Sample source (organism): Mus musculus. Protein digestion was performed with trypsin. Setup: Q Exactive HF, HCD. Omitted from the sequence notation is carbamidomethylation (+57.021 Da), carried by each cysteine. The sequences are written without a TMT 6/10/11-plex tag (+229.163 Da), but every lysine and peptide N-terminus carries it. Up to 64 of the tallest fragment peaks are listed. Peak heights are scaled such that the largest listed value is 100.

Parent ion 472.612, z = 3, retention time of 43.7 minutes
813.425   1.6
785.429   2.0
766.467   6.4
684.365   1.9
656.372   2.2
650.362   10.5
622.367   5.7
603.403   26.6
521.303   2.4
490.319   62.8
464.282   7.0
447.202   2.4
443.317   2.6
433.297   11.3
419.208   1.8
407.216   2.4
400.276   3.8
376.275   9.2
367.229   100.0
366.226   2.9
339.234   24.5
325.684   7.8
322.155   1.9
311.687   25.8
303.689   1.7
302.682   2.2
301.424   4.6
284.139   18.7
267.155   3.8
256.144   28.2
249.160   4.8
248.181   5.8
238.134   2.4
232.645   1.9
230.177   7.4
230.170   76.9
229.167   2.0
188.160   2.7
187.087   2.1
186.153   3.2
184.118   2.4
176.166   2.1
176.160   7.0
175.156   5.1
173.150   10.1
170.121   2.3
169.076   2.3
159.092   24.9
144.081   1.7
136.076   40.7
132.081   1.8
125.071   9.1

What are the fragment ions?
y1 +K 376.275, y2 +G 433.297, y3 +G 490.319, y4 +L 603.403, y5 +Y 766.467, b1 +H 367.229, b1²⁺ 184.118, b2 +P 464.282, b2²⁺ 232.645, b3 +W 650.362, b3²⁺ 325.684, b4 +Y 813.425, b4²⁺ 407.216, a1 339.234, a3 622.367, a4 785.429, internal PW-CO 256.144, internal PW 284.139, internal PWY 447.202, imm Y 136.076, imm W 159.092, intact tag 230.170

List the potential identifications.
HPWYLGGK
Match confidence: very strong
Runners-up: -

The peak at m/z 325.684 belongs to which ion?
The annotation at m/z 325.684 is b3²⁺, which stands for the first 3 residues (HPW), charge 2+.

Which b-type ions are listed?
b1, b2, b3 and b4.